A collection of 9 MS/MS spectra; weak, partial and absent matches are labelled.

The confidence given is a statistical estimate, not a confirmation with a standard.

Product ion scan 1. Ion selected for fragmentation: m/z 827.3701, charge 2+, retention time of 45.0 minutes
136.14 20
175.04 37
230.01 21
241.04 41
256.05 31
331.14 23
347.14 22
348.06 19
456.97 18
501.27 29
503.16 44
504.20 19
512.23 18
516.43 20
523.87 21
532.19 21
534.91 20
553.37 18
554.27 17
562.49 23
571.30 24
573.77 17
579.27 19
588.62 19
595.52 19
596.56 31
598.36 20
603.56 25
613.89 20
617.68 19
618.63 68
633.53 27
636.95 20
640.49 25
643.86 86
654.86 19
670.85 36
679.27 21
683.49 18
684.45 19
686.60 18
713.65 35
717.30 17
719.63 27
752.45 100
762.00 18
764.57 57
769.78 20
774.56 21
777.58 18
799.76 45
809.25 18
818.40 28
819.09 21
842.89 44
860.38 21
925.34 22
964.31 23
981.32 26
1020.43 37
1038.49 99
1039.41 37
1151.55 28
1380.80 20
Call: unidentified
Observed mass: 1652.726 Da

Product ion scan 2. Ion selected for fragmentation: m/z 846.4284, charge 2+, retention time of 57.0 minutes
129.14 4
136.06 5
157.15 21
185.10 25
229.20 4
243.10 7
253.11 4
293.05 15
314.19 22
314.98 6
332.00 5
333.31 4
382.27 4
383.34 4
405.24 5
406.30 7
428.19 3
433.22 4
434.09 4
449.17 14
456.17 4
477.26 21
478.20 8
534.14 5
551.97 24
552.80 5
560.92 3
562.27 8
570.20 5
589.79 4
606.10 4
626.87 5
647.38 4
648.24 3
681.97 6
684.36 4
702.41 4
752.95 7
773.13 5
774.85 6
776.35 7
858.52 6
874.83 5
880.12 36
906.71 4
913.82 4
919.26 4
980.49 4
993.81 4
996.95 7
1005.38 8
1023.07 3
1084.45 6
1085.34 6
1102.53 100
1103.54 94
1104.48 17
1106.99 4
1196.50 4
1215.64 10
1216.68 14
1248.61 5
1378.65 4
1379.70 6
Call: unidentified
Observed mass: 1690.842 Da

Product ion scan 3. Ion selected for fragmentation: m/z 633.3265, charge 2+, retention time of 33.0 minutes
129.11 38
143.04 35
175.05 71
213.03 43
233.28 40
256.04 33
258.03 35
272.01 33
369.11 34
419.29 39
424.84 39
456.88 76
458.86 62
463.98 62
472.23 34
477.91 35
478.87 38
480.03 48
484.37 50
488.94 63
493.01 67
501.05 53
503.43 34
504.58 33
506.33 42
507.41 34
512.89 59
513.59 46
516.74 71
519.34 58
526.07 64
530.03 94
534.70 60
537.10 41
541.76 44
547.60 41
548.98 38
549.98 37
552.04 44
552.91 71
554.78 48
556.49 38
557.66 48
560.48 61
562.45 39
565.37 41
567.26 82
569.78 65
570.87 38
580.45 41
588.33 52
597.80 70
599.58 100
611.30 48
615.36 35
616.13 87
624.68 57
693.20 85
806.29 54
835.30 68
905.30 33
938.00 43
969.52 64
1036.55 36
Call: none found
Observed mass: 1264.638 Da

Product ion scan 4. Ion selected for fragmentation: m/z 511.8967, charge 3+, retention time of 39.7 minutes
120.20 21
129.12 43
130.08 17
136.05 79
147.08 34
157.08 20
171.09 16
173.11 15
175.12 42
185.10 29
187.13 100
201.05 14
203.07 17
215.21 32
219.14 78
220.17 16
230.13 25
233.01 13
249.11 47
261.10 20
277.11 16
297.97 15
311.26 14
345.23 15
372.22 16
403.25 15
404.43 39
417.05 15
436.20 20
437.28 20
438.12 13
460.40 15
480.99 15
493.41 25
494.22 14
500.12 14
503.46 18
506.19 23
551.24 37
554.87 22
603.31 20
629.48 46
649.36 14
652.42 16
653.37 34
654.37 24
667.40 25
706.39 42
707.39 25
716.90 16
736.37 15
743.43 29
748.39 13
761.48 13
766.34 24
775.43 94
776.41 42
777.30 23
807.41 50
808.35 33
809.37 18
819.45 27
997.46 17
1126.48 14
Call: unidentified
Observed mass: 1532.668 Da

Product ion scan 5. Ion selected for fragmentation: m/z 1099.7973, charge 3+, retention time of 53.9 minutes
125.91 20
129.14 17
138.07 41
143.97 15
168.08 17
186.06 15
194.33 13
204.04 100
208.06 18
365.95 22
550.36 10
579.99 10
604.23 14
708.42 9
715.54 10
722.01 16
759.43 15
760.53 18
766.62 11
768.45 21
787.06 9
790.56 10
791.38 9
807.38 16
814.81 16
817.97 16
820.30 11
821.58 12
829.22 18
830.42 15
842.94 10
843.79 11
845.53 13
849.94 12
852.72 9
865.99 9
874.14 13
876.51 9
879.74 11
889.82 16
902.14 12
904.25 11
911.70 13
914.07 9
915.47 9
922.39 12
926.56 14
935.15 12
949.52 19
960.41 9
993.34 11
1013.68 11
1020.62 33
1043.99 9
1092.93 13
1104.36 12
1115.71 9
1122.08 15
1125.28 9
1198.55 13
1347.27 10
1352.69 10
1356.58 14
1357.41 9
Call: unassigned
Observed mass: 3296.370 Da

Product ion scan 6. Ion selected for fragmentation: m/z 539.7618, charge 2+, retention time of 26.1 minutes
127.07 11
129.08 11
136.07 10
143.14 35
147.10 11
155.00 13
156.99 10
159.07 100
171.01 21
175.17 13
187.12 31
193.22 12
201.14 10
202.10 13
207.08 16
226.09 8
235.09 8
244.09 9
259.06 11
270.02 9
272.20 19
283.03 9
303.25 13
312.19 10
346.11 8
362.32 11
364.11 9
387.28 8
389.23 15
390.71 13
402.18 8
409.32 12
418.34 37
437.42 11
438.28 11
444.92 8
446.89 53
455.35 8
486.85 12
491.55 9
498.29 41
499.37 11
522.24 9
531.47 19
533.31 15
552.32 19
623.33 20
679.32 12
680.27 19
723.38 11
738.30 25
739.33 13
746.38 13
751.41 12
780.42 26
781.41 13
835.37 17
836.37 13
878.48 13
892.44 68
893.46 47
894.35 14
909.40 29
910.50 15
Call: no peptide assigned
Observed mass: 1077.509 Da

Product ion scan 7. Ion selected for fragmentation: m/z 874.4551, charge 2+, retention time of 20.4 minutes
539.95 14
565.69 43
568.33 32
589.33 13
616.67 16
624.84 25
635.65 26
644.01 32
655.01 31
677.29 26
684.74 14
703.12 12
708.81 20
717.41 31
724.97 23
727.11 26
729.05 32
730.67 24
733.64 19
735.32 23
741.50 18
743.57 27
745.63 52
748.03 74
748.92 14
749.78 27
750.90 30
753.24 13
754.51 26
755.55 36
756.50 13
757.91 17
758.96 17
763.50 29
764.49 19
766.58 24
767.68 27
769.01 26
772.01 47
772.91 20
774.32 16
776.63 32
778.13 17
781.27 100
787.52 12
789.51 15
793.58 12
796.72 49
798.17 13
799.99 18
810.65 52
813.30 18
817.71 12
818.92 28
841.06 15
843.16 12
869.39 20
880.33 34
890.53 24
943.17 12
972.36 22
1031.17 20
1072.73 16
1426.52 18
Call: unidentified
Observed mass: 1746.896 Da

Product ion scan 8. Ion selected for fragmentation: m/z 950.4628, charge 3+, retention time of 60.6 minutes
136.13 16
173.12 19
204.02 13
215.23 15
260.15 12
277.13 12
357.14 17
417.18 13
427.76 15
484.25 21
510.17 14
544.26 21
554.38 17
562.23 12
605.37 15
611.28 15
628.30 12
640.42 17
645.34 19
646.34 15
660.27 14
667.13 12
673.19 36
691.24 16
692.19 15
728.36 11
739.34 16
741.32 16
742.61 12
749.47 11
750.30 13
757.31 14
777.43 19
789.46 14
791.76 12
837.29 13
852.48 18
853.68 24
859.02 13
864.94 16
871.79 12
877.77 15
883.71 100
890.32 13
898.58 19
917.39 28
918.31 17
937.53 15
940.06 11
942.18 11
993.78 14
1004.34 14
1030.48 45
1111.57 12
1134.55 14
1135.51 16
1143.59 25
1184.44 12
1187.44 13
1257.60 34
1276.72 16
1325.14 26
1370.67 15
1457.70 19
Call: unknown
Observed mass: 2848.367 Da

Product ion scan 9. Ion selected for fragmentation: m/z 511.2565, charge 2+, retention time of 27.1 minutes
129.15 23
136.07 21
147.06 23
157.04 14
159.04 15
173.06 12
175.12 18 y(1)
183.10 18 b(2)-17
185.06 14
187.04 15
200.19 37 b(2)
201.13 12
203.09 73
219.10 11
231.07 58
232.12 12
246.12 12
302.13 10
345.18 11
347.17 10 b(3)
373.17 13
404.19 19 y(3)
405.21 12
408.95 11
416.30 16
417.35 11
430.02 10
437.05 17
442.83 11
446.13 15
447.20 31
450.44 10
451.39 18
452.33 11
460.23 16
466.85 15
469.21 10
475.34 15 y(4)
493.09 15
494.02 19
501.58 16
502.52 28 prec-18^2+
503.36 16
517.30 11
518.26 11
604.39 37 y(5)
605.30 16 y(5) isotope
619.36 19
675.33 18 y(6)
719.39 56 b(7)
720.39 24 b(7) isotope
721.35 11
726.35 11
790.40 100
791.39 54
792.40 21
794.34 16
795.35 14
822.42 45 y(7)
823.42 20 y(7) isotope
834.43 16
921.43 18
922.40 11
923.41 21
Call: AQFAEATQR (prob. 0.98)
Calculated monoisotopic mass: 1020.4989 Da | Cleavages seen: 7 of 8 | Observed mass: 1020.498 Da | Stretches of unproven order: A1-Q2

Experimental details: The biological source of the sample is Homo sapiens. Experimental condition: strain: HEK293T; material: cells; treatment: biotin; extract: streptavidin pull-down of biotinylated proteins. The peptides result from digestion with trypsin. Instrument and fragmentation method: Orbitrap Fusion, HCD. Fragment masses are of low resolution, good to about 0.5 m/z.